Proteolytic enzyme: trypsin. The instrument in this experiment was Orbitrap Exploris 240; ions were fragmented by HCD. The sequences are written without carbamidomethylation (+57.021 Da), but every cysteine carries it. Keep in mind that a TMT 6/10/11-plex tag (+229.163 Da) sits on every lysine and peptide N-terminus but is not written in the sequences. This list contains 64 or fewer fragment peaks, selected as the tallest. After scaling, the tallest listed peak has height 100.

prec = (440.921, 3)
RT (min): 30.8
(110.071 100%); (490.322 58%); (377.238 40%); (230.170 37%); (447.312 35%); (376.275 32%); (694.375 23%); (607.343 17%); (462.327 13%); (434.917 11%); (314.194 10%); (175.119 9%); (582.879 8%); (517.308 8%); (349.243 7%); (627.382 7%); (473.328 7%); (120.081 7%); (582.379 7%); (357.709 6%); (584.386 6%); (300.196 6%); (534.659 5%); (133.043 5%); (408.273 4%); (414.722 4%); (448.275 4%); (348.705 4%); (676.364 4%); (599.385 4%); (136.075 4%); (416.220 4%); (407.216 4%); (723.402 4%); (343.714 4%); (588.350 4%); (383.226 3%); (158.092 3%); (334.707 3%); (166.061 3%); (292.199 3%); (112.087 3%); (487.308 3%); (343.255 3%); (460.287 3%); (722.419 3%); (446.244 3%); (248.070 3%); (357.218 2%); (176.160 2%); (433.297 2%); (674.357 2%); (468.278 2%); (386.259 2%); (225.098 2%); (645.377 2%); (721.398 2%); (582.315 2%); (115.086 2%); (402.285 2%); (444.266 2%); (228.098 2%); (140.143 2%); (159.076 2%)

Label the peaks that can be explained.
mz,ion
376.275,y1
447.312,y2
607.343,y3
694.375,y4
416.220,y5++
377.238,b1
490.322,b2
627.382,b3
314.194,b3++
357.709,b4++
676.364,y4-H2O
407.216,y5-H2O++
348.705,b4-H2O++
349.243,a1
462.327,a2
599.385,a3
434.917,prec-H2O+++
225.098,HS internal
248.070,SC internal
110.071,imm. H
120.081,imm. F
133.043,imm. C(cam)
230.170,cleaved tag

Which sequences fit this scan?
1) FIHSCAK: firm

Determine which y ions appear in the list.
y1, y2, y3, y4 and y5.

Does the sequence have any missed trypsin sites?
Zero missed sites.